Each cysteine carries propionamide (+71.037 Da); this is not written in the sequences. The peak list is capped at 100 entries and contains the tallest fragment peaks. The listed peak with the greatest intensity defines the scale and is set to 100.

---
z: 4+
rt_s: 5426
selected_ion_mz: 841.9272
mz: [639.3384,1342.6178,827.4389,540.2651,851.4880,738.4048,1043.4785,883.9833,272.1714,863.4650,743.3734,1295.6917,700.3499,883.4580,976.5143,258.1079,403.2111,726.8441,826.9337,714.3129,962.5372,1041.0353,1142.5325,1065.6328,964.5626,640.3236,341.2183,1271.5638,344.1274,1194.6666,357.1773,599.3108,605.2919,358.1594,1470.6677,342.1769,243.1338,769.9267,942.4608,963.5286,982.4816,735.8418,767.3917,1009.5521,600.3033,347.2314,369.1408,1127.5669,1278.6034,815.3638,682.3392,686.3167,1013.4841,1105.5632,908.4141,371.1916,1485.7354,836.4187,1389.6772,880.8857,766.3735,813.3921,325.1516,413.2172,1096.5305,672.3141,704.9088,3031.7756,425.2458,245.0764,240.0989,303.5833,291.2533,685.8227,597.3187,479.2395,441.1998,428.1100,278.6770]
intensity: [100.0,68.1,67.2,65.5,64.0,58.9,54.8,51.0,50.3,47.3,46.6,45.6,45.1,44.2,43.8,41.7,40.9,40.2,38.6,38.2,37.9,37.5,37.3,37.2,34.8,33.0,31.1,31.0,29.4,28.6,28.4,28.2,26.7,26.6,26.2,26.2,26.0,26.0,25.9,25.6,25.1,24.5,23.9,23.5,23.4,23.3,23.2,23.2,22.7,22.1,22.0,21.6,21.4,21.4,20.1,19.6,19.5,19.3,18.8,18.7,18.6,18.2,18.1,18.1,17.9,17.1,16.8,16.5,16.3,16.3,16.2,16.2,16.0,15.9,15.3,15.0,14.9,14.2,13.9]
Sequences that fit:
1) VEQELTPDMLQEWLDELTETLLVVHMPR	firm
PTMs: none; Molecular formula: C149H238N36O48S2; Calculated monoisotopic mass: 3363.6731 Da; Error: +2.0 ppm; Intensity explained: 43%; Bonds covered: 18 of 27; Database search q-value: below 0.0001; From protein: Antithrombin-III (SERPINC1, P41361)
Ions assigned: y2 = 272.1714, int(PDM) = 344.1274, b3 = 357.1773, int(LDE) = 358.1594, int(QEL) = 371.1916, y3 = 403.2111, y4 = 540.2651, b5 = 599.3108, y5 = 639.3384, b6-18 = 682.3392, b6 = 700.3499, y12^2 = 704.9088, int(PDMLQE) = 714.3129, y6 = 738.4048, y14^2 = 826.9337, y14^2 isotope = 827.4389, y7 = 851.4880, y8 = 964.5626, y16^2 = 976.5143, y17^2 = 1041.0353, b9 = 1043.4785, y9 = 1065.6328, y10 = 1194.6666, y11 = 1295.6917

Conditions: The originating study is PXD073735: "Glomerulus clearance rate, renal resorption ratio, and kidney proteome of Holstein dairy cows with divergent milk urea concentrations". Species: Bos taurus. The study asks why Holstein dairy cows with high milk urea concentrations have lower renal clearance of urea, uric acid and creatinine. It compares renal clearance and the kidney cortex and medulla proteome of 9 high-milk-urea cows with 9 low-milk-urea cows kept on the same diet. The sample: strain: German Holstein; material: kidney cortex and medulla; medium: total mixed ration, 15% crude protein. For digestion, trypsin was used. Recorded on Q Exactive HF.